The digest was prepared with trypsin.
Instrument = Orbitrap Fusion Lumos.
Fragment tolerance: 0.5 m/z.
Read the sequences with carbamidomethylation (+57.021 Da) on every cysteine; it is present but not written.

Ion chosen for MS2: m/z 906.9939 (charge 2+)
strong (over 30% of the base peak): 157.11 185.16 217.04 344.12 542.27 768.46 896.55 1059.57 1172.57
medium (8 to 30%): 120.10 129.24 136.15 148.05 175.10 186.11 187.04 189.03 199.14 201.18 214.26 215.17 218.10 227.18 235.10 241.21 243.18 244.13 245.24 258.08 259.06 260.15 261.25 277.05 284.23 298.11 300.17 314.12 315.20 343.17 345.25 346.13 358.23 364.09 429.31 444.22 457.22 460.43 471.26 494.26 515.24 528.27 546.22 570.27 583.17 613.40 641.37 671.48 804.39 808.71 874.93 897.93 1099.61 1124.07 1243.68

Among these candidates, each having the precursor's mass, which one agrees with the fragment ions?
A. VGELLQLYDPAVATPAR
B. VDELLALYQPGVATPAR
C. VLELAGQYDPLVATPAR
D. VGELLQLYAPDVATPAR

B, that is, VDELLALYQPGVATPAR. Compare the matched b and y ions: 6 for A, 15 for B, 6 for C and 6 for D.

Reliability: high
Matched peaks:
  175.10 y(1)
  343.17 y(3)
  444.22 y(4)
  515.24 y(5)
  671.48 y(7)
  768.46 y(8)
  896.55 y(9)
  1059.57 y(10)
  1172.57 y(11)
  1243.68 y(12)
  215.17 b(2)
  344.12 b(3)
  457.22 b(4)
  570.27 b(5)
  641.37 b(6)
  157.11 y(1)-H2O
  429.31 a(4)
  542.27 a(5)
  613.40 a(6)
  897.93 p-H2O++
  136.15 imm(Y)